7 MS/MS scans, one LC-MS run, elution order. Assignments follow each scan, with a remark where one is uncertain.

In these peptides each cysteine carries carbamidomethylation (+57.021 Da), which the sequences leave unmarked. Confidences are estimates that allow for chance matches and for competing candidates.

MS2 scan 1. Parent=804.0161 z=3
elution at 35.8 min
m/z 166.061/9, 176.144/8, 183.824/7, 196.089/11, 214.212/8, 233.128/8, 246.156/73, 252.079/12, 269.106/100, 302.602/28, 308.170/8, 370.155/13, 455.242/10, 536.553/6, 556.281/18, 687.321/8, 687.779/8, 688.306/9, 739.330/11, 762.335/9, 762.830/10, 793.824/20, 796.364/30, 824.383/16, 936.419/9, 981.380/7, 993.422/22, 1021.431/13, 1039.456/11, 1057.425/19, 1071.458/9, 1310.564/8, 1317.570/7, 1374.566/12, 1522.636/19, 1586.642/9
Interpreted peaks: 246.156 (y2) | 739.330 (y7) | 796.364 (y8) | 1057.425 (y11) | 1317.570 (y13) | 1374.566 (y14) | 687.779 (y14²⁺) | 1586.642 (y16) | 793.824 (y16²⁺) | 1071.458 (y21²⁺) | 269.106 (b2) | 370.155 (b3) | 687.321 (b6) | 824.383 (b7) | 1310.564 (y14-CH4SO) | 1522.636 (y16-CH4SO) | 308.170 (GLH internal)
Shortlist:
1) MHTFGLHPDGP[+15.9949]FGGM[+15.9949]GGSAYDAR: doubtful
2) MHTFGLHP[+15.9949]DGPFGGM[+15.9949]GGSAYDAR: doubtful

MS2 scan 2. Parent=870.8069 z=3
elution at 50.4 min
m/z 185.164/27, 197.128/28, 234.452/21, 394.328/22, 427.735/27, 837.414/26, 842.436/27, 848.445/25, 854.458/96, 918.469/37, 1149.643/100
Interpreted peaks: 854.458 (y7) | 427.735 (y7²⁺) | 1149.643 (y10) | 185.164 (a2) | 197.128 (PV internal)
Shortlist:
1) LVAM[+15.9949]TETGDVKQGLPVVPQGHLFR picked at isotope +2: tentative

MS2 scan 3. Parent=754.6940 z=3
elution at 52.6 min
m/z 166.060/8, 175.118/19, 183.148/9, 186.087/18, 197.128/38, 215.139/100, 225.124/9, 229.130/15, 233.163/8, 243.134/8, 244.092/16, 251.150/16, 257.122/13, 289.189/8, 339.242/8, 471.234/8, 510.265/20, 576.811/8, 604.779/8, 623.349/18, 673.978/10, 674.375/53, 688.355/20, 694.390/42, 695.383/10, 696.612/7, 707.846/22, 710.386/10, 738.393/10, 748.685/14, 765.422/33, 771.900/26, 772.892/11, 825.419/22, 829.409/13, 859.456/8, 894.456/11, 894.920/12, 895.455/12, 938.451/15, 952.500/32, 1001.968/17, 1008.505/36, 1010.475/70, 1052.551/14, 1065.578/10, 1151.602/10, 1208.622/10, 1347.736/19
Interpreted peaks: none made
Shortlist: unidentified

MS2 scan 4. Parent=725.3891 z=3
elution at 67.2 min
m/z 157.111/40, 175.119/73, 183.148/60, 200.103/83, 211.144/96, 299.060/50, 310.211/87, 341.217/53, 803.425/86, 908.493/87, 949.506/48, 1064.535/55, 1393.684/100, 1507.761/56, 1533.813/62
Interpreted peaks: 949.506 (y8) | 1064.535 (y9) | 1393.684 (y12) | 803.425 (y14²⁺) | 908.493 (y16²⁺) | 200.103 (b3) | 183.148 (PI-CO internal) | 211.144 (PI internal) | 310.211 (PIV internal)
Shortlist:
1) AAGASPIVITDIDEGRLEFAK picked at isotope +1: fairly confident
Elemental formula: C96H157N25O32; Monoisotopic mass: 2172.1426 Da; Matched intensity: 68%; Bonds covered: 6 of 20; Residues the ladder does not order: A1-G3, A4-S5, P6-I7, V8-I9, T10-I12, E14-K21

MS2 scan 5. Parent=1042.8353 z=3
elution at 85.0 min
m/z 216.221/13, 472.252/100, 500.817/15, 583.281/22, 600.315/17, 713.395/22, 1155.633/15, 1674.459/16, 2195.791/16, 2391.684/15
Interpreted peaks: 472.252 (y5) | 600.315 (y6) | 713.395 (y7) | 1155.633 (y11) | 583.281 (y6-NH3)
Shortlist:
1) SLGPYDYIMTASGDANGANAISEILQPNGGK picked at isotope +2: tentative
2) SLGPYDYIMTASGDAN[+0.9840]GANAISEILQPNGGK picked at isotope +1: doubtful

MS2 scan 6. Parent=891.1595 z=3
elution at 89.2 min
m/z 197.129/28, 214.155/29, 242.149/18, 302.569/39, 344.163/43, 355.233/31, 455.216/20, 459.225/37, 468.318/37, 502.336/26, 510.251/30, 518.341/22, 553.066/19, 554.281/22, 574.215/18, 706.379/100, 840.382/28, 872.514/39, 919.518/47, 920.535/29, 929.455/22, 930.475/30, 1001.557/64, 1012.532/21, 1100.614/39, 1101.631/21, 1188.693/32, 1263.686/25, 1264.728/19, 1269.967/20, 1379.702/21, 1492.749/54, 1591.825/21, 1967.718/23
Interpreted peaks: 502.336 (y4) | 872.514 (y7) | 1001.557 (y8) | 1100.614 (y9) | 1263.686 (y10) | 1492.749 (y12) | 1591.825 (y13) | 242.149 (b2) | 355.233 (b3) | 468.318 (b4) | 214.155 (a2) | 344.163 (PVM[+15.9949] internal)
Shortlist:
1) QILIVPVM[+15.9949]PAVNDYVEELQTILR picked at isotope +2: fairly confident
Elemental formula: C121H201N29O36S; Monoisotopic mass: 2668.4510 Da; Matched intensity: 40%; Bonds covered: 10 of 22; Residues the ladder does not order: Q1-I2, V5-A10, N12-D13, E17-Q19, T20-R23

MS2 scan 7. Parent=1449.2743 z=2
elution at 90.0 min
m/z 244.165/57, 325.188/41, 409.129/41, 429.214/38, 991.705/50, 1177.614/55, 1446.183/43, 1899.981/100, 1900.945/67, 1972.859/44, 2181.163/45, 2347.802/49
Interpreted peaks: 244.165 (y2) | 1177.614 (y10) | 1899.981 (y17) | 2181.163 (y20) | 325.188 (PQV internal)
Shortlist:
1) ALDSLSEPLAPQVAEVVNSEFETLLPK picked at isotope +1: tentative

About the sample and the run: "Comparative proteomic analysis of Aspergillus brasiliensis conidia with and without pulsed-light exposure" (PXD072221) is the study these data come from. Source species: Aspergillus brasiliensis CBS 101740. The protease here was trypsin. Acquisition was done on Q Exactive HF.